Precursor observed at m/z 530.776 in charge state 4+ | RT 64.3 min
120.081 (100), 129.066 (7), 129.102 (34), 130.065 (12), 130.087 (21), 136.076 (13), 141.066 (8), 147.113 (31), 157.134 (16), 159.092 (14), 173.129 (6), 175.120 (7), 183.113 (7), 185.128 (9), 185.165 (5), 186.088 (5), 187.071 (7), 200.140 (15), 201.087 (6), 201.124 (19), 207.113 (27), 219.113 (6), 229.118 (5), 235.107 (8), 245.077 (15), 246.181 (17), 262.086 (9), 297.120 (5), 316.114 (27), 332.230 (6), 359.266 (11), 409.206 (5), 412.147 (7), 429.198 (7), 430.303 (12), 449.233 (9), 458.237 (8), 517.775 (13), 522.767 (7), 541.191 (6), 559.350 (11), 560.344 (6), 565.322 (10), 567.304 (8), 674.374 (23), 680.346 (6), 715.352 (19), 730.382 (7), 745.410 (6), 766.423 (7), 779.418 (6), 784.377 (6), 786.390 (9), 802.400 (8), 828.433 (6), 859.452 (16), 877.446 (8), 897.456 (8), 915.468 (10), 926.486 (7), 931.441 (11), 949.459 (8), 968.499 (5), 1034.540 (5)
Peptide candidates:
  RKEWDLSFAQGGADEALVK: 99%
Mods: none; Chemical formula: C94H146N26O30; Calculated mass: 2119.0698 Da; Intensity explained: 70%; Bond coverage: 11 of 18; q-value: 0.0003; Neutral mass: 2119.075 Da
Annotated peaks: 120.081 (imm F), 129.066 (internal-GA), 129.102 (y1-H2O), 130.087 (y1-NH3), 147.113 (y1), 157.134 (internal-AL-CO), 159.092 (imm W), 173.129 (internal-LS-CO), 183.113 (internal-LS-H2O), 185.128 (internal-AL), 186.088 (internal-QG), 187.071 (internal-AD), 201.087 (internal-EA), 201.124 (internal-LS), 207.113 (internal-SF-CO), 219.113 (internal-FA), 229.118 (internal-DL), 235.107 (internal-SF), 245.077 (internal-DE), 246.181 (y2), 316.114 (internal-ADE), 359.266 (y3), 429.198 (internal-DEAL), 430.303 (y4), 449.233 (b7-H2O^2), 458.237 (b7^2), 522.767 (b8-H2O^2), 559.350 (y5), 674.374 (y6), 715.352 (b5), 745.410 (y7), 828.433 (b6), 859.452 (y9), 897.456 (b7-H2O), 915.468 (b7)

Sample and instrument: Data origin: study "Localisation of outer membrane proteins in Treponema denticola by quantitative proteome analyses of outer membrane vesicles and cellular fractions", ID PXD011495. Sampled organism(s): Treponema denticola ATCC 35405. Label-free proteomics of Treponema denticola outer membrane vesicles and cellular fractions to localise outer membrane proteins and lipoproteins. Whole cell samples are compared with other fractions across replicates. The sample: strain: ATCC 35405. Proteins were cut into peptides with trypsin. Spectra were acquired by HCD fragmentation; the instrument was Q Exactive.